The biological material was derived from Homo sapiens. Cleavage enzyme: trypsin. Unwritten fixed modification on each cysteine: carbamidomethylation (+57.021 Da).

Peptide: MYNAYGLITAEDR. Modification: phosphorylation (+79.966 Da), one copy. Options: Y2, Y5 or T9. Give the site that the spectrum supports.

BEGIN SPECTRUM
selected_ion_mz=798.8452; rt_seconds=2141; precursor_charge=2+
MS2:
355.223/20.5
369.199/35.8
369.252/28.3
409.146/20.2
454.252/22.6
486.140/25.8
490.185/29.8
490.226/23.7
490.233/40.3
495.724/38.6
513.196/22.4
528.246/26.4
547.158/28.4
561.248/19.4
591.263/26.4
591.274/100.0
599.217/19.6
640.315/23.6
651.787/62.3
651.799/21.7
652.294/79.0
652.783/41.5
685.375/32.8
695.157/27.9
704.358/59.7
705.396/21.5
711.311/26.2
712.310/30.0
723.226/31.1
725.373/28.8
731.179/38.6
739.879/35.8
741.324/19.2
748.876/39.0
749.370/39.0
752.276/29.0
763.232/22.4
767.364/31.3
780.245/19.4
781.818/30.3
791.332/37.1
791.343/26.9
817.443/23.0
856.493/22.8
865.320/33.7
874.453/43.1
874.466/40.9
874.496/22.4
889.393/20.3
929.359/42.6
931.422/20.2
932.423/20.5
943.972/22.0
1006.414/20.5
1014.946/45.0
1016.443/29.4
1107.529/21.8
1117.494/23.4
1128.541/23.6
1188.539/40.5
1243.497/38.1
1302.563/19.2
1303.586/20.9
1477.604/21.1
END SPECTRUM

Take y11 2+ at 651.787, y9 at 1117.494 and y10 at 1188.539: this evidence fits Y5 and not Y2. The ions y5 at 591.274, y6 at 704.358 and y8 at 874.466 fit Y5 and not T9. The site of modification is Y5; the peptide is MYNAY[Phospho]GLITAEDR.

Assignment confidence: confident
Ions assigned: 486.140 int(NAY[Phospho]G); 490.226 y4; 591.274 y5; 651.787 y11 2+; 652.294 y11 2+ 13C; 704.358 y6; 723.226 b5; 780.245 b6; 817.443 y7; 874.466 y8; 1006.414 b8; 1117.494 y9; 1188.539 y10; 1302.563 y11